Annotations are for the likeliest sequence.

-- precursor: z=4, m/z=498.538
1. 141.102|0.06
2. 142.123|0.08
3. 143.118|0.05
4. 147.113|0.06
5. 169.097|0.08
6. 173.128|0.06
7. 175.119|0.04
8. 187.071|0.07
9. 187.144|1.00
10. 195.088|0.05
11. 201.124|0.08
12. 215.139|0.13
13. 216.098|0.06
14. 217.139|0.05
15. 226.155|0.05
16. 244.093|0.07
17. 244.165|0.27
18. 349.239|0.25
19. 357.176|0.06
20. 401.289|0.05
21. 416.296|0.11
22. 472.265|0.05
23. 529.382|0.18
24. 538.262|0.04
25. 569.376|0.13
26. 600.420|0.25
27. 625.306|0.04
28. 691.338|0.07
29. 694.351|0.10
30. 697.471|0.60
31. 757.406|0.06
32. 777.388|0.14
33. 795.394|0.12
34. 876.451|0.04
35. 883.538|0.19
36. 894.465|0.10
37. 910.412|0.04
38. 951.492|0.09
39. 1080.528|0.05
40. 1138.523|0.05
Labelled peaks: 147.113 [y1], 416.296 [y3], 529.382 [y4], 600.420 [y5], 697.471 [y6], 349.239 [y6++], 883.538 [y8], 215.139 [b2], 187.144 [a2], 141.102 [internal PA-CO], 169.097 [internal PA], 173.128 [internal VT-CO], 187.071 [internal EG], 195.088 [internal GH], 201.124 [internal VT]
Best hit: TITIGHEGVTVGEPAIIRK
Reliability: very likely
Modifications: none | Formula: C88H151N25O27 | Calculated mass: 1990.1211 Da | Intensity explained: 63% | Bond coverage: 7 of 18 | From protein: Peptide synthetase (SMU_1345c, Q8DTJ2) | Species: Streptococcus mutans | Order taken from the database: T1-I2, T3-V11, G12-E13, I17-R18

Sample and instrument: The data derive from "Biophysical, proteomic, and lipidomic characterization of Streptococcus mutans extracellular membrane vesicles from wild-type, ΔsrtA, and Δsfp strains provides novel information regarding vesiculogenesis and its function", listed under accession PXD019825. Species sampled: Streptococcus mutans serotype C. Sample details: material: cytoplasmic membrane; medium: Terleckyj defined medium; genotype: srtA deletion. Cleaved with trypsin. Data were collected on Q Exactive HF.